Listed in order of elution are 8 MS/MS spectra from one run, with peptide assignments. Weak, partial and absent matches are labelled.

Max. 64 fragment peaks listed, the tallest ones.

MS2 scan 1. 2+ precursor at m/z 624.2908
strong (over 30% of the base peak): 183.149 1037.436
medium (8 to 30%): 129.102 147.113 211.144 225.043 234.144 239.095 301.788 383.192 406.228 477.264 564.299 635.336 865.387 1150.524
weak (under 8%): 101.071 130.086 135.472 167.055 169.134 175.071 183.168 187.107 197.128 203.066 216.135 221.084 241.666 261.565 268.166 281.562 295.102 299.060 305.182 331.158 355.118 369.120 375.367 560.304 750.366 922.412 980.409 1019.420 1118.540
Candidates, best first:
1) PLGDDDASATASK 99%
Chemical formula: C50H82N14O23
Monoisotopic mass: 1246.5677 Da
Intensity explained: 69%
Protein: Rhodopsin (Rho, P15409)
Protein positions: 327-339
Assigned peaks: 183.149 [a(2)]; 1037.436 [y(11)]; 211.144 [b(2)]; 129.102 [y(1)-H2O]; 1150.524 [y(12)]; 406.228 [y(4)]; 147.113 [y(1)]; 234.144 [y(2)]; 865.387 [y(9)]; 635.336 [y(7)]; 477.264 [y(5)]; 383.192 [b(4)]; 564.299 [y(6)]; 130.086 [y(1)-NH3]; 305.182 [y(3)]; 750.366 [y(8)]; 268.166 [b(3)]; 1019.420 [y(11)-H2O]; 980.409 [y(10)]; 216.135 [y(2)-H2O]; 331.158 [ASAT internal]

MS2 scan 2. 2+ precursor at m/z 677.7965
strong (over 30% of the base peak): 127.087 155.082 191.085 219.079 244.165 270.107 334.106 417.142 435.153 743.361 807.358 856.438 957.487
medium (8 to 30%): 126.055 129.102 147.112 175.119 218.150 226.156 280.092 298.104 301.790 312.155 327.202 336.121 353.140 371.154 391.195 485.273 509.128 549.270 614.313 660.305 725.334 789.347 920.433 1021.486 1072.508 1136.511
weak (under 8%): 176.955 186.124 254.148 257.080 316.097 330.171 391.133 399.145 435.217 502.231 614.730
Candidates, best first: unassigned

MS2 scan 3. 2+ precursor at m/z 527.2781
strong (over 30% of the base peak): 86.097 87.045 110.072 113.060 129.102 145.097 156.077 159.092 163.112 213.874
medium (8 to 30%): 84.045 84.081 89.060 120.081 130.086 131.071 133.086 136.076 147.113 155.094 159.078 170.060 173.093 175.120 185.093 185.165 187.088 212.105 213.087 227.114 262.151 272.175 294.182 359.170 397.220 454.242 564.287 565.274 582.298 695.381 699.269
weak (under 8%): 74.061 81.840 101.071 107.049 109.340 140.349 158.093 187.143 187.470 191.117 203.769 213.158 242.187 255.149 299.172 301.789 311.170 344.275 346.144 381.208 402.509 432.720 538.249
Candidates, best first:
1) TAWLQGGLAH 99%
Chemical formula: C48H72N14O13
Monoisotopic mass: 1052.5403 Da
Intensity explained: 39%
Protein: Rod outer segment membrane protein 1 (Rom1, P32958)
Protein positions: 321-330
Assigned peaks: 159.092 [immonium W]; 156.077 [y(1)]; 86.097 [immonium L/I]; 110.072 [immonium H]; 145.097 [a(2)]; 565.274 [y(6)-NH3]; 227.114 [y(2)]; 454.242 [y(5)]; 695.381 [y(7)]; 173.093 [b(2)]; 359.170 [b(3)]; 84.045 [immonium Q-NH3]; 582.298 [y(6)]; 397.220 [y(4)]; 101.071 [immonium Q]; 432.720 [y(8)-NH3 2+]; 299.172 [LQG internal]; 74.061 [a(1)]

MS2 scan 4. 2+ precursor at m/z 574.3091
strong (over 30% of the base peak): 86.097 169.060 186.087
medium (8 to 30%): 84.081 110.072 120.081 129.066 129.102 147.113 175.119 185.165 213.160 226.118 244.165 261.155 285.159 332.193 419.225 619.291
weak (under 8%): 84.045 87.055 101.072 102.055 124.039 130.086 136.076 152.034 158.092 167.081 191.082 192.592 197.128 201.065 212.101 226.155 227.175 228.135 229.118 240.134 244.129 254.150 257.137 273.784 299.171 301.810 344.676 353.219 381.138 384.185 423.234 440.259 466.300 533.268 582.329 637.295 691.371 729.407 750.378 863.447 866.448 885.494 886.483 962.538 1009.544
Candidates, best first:
1) GQVLLW(diox)SANK 90%
Chemical formula: C51H82N14O16
Monoisotopic mass: 1146.6033 Da
Intensity explained: 59%
Assigned peaks: 186.087 [b(2)]; 86.097 [immonium L/I]; 169.060 [b(2)-NH3]; 285.159 [b(3)]; 129.102 [y(1)-H2O]; 419.225 [y(4)]; 147.113 [y(1)]; 261.155 [y(2)]; 185.165 [VL-CO internal]; 84.081 [immonium K-NH3]; 332.193 [y(3)]; 213.160 [VL internal]; 619.291 [y(5)-H2O]; 227.175 [LL internal]; 130.086 [y(1)-NH3]; 750.378 [y(6)]; 101.072 [immonium Q]; 228.135 [QV internal]; 637.295 [y(5)]; 244.129 [y(2)-NH3]; 158.092 [a(2)]; 423.234 [y(7)-H2O 2+]; 962.538 [y(8)]; 84.045 [immonium Q-NH3]; 87.055 [immonium N]

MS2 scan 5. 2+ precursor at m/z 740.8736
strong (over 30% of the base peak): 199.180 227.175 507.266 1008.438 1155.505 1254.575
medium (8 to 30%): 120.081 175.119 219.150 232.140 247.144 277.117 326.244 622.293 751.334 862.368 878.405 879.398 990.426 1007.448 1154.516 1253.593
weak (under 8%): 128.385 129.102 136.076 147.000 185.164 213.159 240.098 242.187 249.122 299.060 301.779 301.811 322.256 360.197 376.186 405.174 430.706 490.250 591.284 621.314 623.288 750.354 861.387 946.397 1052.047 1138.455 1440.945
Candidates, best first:
1) LIVFEQEN(deam)FQGR 99%
Chemical formula: C67H101N17O21
Monoisotopic mass: 1479.7358 Da
Intensity explained: 84%
Protein: Beta-crystallin B1 (Crybb1, Q9WVJ5)
Protein positions: 59-70
Assigned peaks: 227.175 [b(2)]; 199.180 [a(2)]; 1155.505 [y(9)]; 1254.575 [y(10)]; 1008.438 [y(8)]; 507.266 [y(4)]; 879.398 [y(7)]; 219.150 [VF-CO internal]; 120.081 [immonium F]; 751.334 [y(6)]; 622.293 [y(5)]; 326.244 [b(3)]; 247.144 [VF internal]; 232.140 [y(2)]; 277.117 [FE internal]; 175.119 [y(1)]; 862.368 [y(7)-NH3]; 990.426 [y(8)-H2O]; 249.122 [FE-CO internal]; 861.387 [y(7)-H2O]; 360.197 [y(3)]; 376.186 [VFE internal]; 213.159 [IV internal]; 405.174 [FEQ internal]; 185.164 [IV-CO internal]

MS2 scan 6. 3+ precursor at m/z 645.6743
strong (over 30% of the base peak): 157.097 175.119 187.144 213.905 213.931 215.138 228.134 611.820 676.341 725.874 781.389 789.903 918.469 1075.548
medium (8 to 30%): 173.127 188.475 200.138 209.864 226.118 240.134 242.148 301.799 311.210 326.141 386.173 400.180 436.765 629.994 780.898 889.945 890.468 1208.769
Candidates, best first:
1) VGSIQVESGPW(kyn)LAFERR 35%
Assigned peaks: 725.874 [y(12) 2+]; 781.389 [y(13)-NH3 2+]; 789.903 [y(13) 2+]; 918.469 [y(16) 2+]; 157.097 [b(2)]; 175.119 [y(1)]; 611.820 [y(10) 2+]; 228.134 [QV internal]; 676.341 [y(11) 2+]; 200.138 [QV-CO internal]; 780.898 [y(13)-H2O 2+]; 242.148 [IQ internal]; 226.118 [b(3)-H2O]

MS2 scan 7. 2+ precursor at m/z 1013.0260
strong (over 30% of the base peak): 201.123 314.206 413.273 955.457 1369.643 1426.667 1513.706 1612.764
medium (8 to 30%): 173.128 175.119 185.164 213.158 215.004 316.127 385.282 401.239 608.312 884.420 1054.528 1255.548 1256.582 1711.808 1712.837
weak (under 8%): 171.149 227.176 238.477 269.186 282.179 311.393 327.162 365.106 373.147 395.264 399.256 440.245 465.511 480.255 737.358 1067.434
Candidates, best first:
1) SLIVVSGPW(diox)VAFEQSAFR 90%
Chemical formula: C94H141N23O27
Monoisotopic mass: 2024.0367 Da
Intensity explained: 82%
Protein: Beta-crystallin B1 (Crybb1, Q9WVJ5)
Protein positions: 91-108
Assigned peaks: 1513.706 [y(13)]; 314.206 [b(3)]; 1426.667 [y(12)]; 201.123 [b(2)]; 1369.643 [y(11)]; 413.273 [b(4)]; 1612.764 [y(14)]; 955.457 [y(8)]; 173.128 [a(2)]; 884.420 [y(7)]; 608.312 [y(5)]; 213.158 [IV internal]; 385.282 [a(4)]; 1054.528 [y(9)]; 175.119 [y(1)]; 316.127 [PW(diox) internal]; 185.164 [IV-CO internal]; 399.256 [IVVS internal]; 737.358 [y(6)]; 480.255 [y(4)]; 227.176 [LI internal]; 395.264 [b(4)-H2O]; 373.147 [GPW(diox) internal]

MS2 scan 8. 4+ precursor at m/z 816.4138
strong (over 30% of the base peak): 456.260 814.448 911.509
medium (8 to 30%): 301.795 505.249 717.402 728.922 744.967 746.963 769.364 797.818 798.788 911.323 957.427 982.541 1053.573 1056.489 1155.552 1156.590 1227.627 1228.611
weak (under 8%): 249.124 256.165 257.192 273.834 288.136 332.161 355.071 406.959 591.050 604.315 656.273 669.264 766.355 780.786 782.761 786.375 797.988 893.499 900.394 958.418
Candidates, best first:
1) FGENHAIMGVAFTWVMALAC(cam)AAPPLVGWSR picked at isotope +3 90%
Chemical formula: C150H223N39O37S3
Monoisotopic mass: 3258.5929 Da
Intensity explained: 58%
Protein: Rhodopsin (RHO, P02699)
Protein positions: 148-177
Assigned peaks: 911.509 [y(8)]; 814.448 [y(7)]; 456.260 [y(8) 2+]; 1056.489 [b(10)]; 982.541 [y(9)]; 957.427 [b(9)]; 1053.573 [y(10)]; 769.364 [b(7)]; 505.249 [y(4)]; 717.402 [y(6)]; 604.315 [y(5)]; 900.394 [b(8)]; 656.273 [b(6)]; 249.124 [FT internal]; 288.136 [MGV internal]; 893.499 [y(8)-H2O]; 256.165 [ALA internal]

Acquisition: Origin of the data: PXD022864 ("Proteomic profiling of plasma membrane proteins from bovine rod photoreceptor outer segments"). Organisms in this study: Bos taurus and Mus musculus. The proteins had been digested by trypsin. Measured on Q Exactive HF (HCD).